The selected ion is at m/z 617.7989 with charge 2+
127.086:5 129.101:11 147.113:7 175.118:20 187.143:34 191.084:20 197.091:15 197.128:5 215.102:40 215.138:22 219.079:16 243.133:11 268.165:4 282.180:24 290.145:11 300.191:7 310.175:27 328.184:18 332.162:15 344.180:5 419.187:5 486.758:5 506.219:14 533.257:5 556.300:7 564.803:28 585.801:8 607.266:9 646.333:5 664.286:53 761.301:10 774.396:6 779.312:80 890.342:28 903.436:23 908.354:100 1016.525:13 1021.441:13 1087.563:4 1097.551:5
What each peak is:
* 147.113 = y1 +K
* 533.257 = y4 +EQE
* 646.333 = y5 +L
* 774.396 = y6 +Q
* 903.436 = y7 +E
* 1016.525 = y8 +I
* 1087.563 = y9 +A
* 219.079 = b2 +M(ox)A
* 332.162 = b3 +I
* 129.101 = y1-H2O
* 268.165 = b3-CH4SO
* 191.084 = a2
* 585.801 = prec-CH4SO++
ID: M(ox)AIEQLEQEK - fairly confident, 90%
Modified residues: oxidation on M1
Calculated mass: 1233.5911 Da
Error: -6.4 ppm
Source protein: EEA1 (eea-1, G5ED80)
Species: Caenorhabditis elegans
Neutral mass: 1233.583 Da

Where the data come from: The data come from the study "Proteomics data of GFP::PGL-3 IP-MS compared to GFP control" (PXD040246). Species of origin: Caenorhabditis elegans. Embryo extracts incubated with GFP-Trap beads, washed, boiled in SDS buffer, SDS-PAGE and in-gel digestion; nanoLC (C18, 73-min gradient) on Orbitrap Exploris 480 with FAIMS Pro (CV -45/-65), DDA, label-free quantification. Sample details: material: embryos; treatment: heat stress (26 °C); extract: GFP-Trap immunoprecipitation. Digested with trypsin. Instrument: Orbitrap Exploris 480; fragmentation: HCD.